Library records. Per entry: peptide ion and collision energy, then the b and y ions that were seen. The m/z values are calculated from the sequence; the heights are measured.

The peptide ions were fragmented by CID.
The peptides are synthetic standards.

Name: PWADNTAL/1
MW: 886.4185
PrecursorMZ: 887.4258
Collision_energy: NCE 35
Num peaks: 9
284.139 140 b(2)
355.176 200 b(3)
470.203 999 b(4)
533.257 20 y(5)
584.246 260 b(5)
604.294 90 y(6)
685.294 230 b(6)
756.331 549 b(7)
790.373 70 y(7)

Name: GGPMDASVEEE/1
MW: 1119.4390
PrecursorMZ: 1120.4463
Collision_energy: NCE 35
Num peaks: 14
406.146 20 y(3)
458.170 80 b(5)
505.214 20 y(4)
529.208 140 b(6)
592.246 60 y(5)
616.240 150 b(7)
663.283 130 y(6)
715.308 549 b(8)
778.310 80 y(7)
844.351 500 b(9)
909.351 10 y(8)
973.393 999 b(10)
1006.403 460 y(9)
1063.425 20 y(10)

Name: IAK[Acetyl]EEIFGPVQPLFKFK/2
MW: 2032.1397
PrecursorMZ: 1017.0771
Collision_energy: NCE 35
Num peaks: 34
294.181 20 y(2)
355.234 50 b(3)
422.276 70 y(3)
465.750 20 b(8)++
484.277 40 b(4)
514.277 20 b(9)++
552.334 10 y(9)++
569.345 80 y(4)
613.319 110 b(5)
627.840 10 b(11)++
682.429 20 y(5)
726.403 120 b(6)
775.443 40 y(13)++
779.481 509 y(6)
839.964 70 y(14)++
873.472 180 b(7)
907.540 80 y(7)
925.017 200 y(15)++
930.493 150 b(8)
944.024 70 b(16)++
960.535 80 y(16)++
1006.608 20 y(8)
1103.661 470 y(9)
1126.614 70 b(10)
1160.683 999 y(10)
1254.673 160 b(11)
1307.751 859 y(11)
1420.835 230 y(12)
1464.810 50 b(13)
1549.878 130 y(13)
1611.878 50 b(14)
1678.920 60 y(14)
1739.973 30 b(15)
1887.042 10 b(16)

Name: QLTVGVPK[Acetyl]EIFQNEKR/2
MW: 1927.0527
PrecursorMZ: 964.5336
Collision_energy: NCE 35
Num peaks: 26
303.214 30 y(2)
432.257 10 y(3)
499.287 20 b(5)
546.299 30 y(4)
554.324 20 b(10)++
598.356 40 b(6)
665.859 350 y(10)++
674.358 40 y(5)
715.394 30 y(11)++
743.904 110 y(12)++
793.438 90 y(13)++
813.430 10 b(14)++
821.426 110 y(6)
843.962 180 y(14)++
865.514 20 b(8)
900.504 60 y(15)++
934.510 110 y(7)
1063.553 50 y(8)
1107.641 10 b(10)
1233.659 20 y(9)
1330.711 999 y(10)
1429.780 40 y(11)
1486.801 140 y(12)
1585.870 20 y(13)
1625.853 20 b(14)
1686.917 10 y(14)

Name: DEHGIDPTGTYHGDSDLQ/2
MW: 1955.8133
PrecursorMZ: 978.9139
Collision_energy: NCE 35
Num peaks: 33
382.136 50 b(3)
439.157 80 b(4)
462.219 10 y(4)
512.223 10 b(10)++
552.241 160 b(5)
634.268 40 y(6)
662.284 10 b(12)++
667.268 939 b(6)
748.308 50 b(14)++
764.321 10 b(7)
771.327 110 y(7)
788.350 20 y(15)++
791.824 60 b(15)++
849.337 460 b(16)++
856.879 410 y(16)++
865.369 30 b(8)
905.879 809 b(17)++
921.400 180 y(17)++
922.390 60 b(9)
934.390 60 y(8)
1023.438 30 b(10)
1035.438 20 y(9)
1092.459 80 y(10)
1186.501 70 b(11)
1193.507 10 y(11)
1290.560 999 y(12)
1323.560 100 b(12)
1380.582 20 b(13)
1405.587 170 y(13)
1495.608 50 b(14)
1518.671 30 y(14)
1575.692 110 y(15)
1697.667 20 b(16)

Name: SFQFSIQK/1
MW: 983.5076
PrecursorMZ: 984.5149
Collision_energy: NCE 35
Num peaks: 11
275.171 46 y(2)
363.166 441 b(3)
388.255 395 y(3)
475.287 883 y(4)
510.235 767 b(4)
597.267 465 b(5)
622.356 999 y(5)
710.351 465 b(6)
750.414 534 y(6)
838.409 232 b(7)
897.483 93 y(7)

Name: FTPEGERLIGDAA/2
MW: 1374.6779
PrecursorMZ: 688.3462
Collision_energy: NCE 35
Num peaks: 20
249.123 20 b(2)
333.140 20 y(4)
446.225 20 y(5)
475.219 10 b(4)
522.280 20 b(9)++
550.790 10 b(10)++
559.309 10 y(6)
564.288 999 y(11)++
608.304 50 b(11)++
614.812 50 y(12)++
643.822 130 b(12)++
661.283 30 b(6)
715.410 20 y(7)
817.384 40 b(7)
844.452 10 y(8)
901.474 40 y(9)
930.468 40 b(8)
1043.552 160 b(9)
1100.573 20 b(10)
1127.569 80 y(11)